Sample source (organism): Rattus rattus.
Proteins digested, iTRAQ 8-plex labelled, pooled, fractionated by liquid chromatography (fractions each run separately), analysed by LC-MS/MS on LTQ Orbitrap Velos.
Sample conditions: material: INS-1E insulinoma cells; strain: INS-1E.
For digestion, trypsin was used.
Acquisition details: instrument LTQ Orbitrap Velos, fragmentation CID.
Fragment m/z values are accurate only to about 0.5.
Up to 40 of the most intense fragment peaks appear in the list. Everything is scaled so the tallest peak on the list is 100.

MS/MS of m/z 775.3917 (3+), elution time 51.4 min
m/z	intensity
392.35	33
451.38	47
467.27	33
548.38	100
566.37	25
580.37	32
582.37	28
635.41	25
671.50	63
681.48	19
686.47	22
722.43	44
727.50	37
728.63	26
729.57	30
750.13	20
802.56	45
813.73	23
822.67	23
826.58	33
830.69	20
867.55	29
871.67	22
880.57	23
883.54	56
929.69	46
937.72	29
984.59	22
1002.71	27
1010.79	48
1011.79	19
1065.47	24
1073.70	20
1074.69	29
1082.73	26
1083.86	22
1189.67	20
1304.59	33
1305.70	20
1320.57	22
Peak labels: [(548.38, "y2-H2O"), (451.38, "y1"), (727.50, "b4"), (826.58, "b5"), (1304.59, "b9"), (580.37, "b3"), (729.57, "b10^2"), (937.72, "b14^2"), (1074.69, "b7"), (867.55, "y5"), (582.37, "y12^3"), (566.37, "y2"), (1189.67, "b8"), (1305.70, "b9+i"), (830.69, "b12^2"), (750.13, "y10^2")]
Matches:
#1 (+304.21)-GFAFVTFDDH(+15.99)DSVDK(+304.21)	50%